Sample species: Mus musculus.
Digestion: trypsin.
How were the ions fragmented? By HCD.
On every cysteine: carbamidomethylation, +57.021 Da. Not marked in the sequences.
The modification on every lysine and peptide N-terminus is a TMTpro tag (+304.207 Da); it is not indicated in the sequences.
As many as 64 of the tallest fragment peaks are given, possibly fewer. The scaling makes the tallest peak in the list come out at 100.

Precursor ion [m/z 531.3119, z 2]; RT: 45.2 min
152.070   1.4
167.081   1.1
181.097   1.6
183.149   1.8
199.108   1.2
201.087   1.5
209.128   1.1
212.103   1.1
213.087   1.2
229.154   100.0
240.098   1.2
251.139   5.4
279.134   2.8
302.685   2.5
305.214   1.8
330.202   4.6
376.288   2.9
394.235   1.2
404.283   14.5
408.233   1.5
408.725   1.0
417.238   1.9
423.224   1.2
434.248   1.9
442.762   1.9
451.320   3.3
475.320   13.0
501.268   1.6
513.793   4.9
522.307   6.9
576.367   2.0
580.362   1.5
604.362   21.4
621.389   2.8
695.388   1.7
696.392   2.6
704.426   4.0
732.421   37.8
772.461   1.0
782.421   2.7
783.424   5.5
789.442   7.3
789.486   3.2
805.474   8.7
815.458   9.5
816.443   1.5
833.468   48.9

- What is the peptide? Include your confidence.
  VAEQTPL, probability 95%

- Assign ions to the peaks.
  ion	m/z
y2	229.154
y3	330.202
b1	404.283
b2	475.320
b3	604.362
b4	732.421
b5	833.468
b5-H2O	815.458
b5-NH3	816.443
a1	376.288
a3	576.367
a4	704.426
a5	805.474
p-H2O++	522.307
int TP-H2O	181.097
int TP	199.108
int AE	201.087
tag ion	305.214

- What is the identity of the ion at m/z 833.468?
  The ion observed at m/z 833.468 is b5. It represents the first 5 residues (VAEQT), charge 1+.